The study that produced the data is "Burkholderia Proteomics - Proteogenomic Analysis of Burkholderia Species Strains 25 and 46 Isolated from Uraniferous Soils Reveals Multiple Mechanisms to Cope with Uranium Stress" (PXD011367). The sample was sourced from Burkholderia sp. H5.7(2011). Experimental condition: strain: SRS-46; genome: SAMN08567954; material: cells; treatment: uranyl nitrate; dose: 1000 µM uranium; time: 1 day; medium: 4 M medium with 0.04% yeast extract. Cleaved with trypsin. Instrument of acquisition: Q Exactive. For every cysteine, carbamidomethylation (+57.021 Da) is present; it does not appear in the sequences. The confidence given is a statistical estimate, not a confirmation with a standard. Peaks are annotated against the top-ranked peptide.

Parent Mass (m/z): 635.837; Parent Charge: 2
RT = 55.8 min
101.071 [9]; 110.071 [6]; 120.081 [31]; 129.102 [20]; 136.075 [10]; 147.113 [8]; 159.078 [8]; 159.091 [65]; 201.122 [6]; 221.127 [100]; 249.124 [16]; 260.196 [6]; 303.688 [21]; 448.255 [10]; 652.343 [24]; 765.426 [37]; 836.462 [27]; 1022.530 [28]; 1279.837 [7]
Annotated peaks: 120.081 imm(F), 129.102 y1-H2O, 147.113 y1, 159.091 imm(W), 221.127 a2, 249.124 b2, 260.196 y2, 448.255 y4, 652.343 y6, 765.426 y7, 836.462 y8, 1022.530 y9
Matches:
- TFWALGFGMLK - 99%
Mods: none | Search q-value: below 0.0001 | Order taken from the database: T1-F2, G6-F7, G8-M9